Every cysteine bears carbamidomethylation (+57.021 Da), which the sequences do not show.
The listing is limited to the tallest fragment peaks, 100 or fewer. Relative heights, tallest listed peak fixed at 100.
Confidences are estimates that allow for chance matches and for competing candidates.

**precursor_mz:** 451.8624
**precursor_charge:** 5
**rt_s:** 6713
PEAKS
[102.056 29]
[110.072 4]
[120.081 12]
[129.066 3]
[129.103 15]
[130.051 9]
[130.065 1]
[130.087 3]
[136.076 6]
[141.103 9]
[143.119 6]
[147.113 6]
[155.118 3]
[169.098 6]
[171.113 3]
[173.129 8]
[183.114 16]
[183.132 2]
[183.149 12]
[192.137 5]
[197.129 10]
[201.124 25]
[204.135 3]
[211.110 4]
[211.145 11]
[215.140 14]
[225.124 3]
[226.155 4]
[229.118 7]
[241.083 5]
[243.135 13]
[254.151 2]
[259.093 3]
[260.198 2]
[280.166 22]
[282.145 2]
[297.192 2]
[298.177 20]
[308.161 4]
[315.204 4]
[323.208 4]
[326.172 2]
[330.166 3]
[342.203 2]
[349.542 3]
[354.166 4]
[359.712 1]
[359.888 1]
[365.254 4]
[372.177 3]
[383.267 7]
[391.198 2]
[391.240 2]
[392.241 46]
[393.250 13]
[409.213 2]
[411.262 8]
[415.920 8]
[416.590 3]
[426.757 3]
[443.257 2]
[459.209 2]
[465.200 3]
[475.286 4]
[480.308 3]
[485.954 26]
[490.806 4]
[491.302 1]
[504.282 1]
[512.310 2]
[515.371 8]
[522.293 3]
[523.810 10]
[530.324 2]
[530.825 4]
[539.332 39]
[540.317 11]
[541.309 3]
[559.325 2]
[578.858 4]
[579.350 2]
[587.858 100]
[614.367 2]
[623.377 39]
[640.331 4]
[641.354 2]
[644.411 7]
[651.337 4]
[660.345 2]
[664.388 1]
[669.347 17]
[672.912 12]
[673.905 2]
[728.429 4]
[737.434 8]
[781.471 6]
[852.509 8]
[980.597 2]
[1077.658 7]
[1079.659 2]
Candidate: PLSIEEIEVAPPKAHEVRIK (confident)
Chemical formula: C102H171N27O30
Monoisotopic mass: 2254.2685 Da
Mass error: +3.1 ppm
Organism: Homo sapiens
Precursor neutral mass: 2254.276 Da
Stretches of unproven order: P1-L2, V17-R18
Peak assignments:
imm(E): 102.06
imm(H): 110.07
y(1)-H2O: 129.10
y(1)-NH3: 130.09
int AP-CO: 141.10
int VA-CO: 143.12
y(1): 147.11
int AP: 169.10
int VA: 171.11
int LS-CO: 173.13
int LS-H2O: 183.11
a(2): 183.15
int LS: 201.12
int EV-H2O: 211.11
b(2): 211.15
int IE-CO: 215.14
int IE-H2O: 225.12
int PK: 226.16
int EV: 229.12
int EE-H2O: 241.08
int IE: 243.14
int EE: 259.09
y(2): 260.20
b(3)-H2O: 280.17
int PKA: 297.19
b(3): 298.18
int PPK: 323.21
int SIE: 330.17
int IEV: 342.20
int IEE-H2O: 354.17
y(9)+++: 359.89
int IEE: 372.18
a(4): 383.27
y(6)++: 391.24
y(10)+++: 392.24
b(4)-H2O: 393.25
b(4): 411.26
y(11)+++: 415.92
y(7)++: 426.76
int SIEE: 459.21
y(8)++: 490.81
y(4): 515.37
b(5)-H2O: 522.29
y(9)-H2O++: 530.32
y(9)++: 539.33
y(10)-H2O++: 578.86
y(10)-NH3++: 579.35
y(10)++: 587.86
y(11)-H2O++: 614.37
y(11)++: 623.38
a(6): 641.35
y(5): 644.41
b(6)-H2O: 651.34
int PPKAHE: 660.35
b(6): 669.35
y(12)++: 672.91
y(13)-H2O++: 728.43
y(13)++: 737.43
y(6): 781.47
y(7): 852.51
y(8): 980.60
y(9): 1077.66

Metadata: Sample source (organism): Homo sapiens. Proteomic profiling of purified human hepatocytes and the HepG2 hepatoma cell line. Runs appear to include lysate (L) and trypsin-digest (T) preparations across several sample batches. Recorded for this sample: method: Q Exactive, LC-MS/MS. For digestion, trypsin was used. For these spectra the fragmentation method was HCD.